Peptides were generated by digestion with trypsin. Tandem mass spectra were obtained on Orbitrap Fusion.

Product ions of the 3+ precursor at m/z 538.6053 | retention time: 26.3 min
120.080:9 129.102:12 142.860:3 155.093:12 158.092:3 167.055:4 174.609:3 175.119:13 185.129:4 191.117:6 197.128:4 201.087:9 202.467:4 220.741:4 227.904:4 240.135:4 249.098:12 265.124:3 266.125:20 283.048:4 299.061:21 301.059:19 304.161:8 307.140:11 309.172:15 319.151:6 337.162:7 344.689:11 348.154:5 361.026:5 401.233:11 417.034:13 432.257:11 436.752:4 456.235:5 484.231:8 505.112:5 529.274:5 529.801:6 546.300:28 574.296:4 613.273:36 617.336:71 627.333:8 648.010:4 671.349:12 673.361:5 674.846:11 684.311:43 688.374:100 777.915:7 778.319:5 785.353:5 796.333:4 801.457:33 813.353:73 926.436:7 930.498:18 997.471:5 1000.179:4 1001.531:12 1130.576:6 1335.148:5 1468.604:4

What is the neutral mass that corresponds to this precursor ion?
1612.794 Da. Working: subtract the proton mass 1.00728 from the m/z, then multiply by 3.

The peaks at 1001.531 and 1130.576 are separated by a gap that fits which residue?
It works out to 129.045, which fits glutamate (E) (residue mass 129.043).

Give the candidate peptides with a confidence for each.
HQAFEAEIAANKER
Estimated probability: 0.99

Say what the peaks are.
120.080 immonium F, 158.092 y1-NH3, 175.119 y1, 185.129 internal IA, 201.087 internal EA, 249.098 b2-NH3, 266.125 b2, 304.161 y2, 307.140 b5(2+), 309.172 y5(2+), 319.151 b3-H2O, 337.162 b3, 344.689 y6(2+), 348.154 internal AFE, 401.233 y7(2+), 432.257 y3, 456.235 a4, 484.231 b4, 529.274 y4-NH3, 546.300 y4, 613.273 b5, 617.336 y5, 671.349 y6-NH3, 674.846 y12(2+), 684.311 b6, 688.374 y6, 785.353 a7, 796.333 b7-NH3, 801.457 y7, 813.353 b7, 926.436 b8, 930.498 y8, 997.471 b9, 1001.531 y9, 1130.576 y10

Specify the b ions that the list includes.
b2, b3, b4, b5, b6, b7, b8 and b9.

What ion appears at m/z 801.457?
That's y7 at m/z 801.457, in other words the last 7 residues (IAANKER), charge 1+.

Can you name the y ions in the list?
y1, y2, y3, y4, y5, y6, y7, y8, y9, y10 and y12.

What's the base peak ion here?
m/z: 688.374 | Ion: y6 | Description: the last 6 residues (AANKER), charge 1+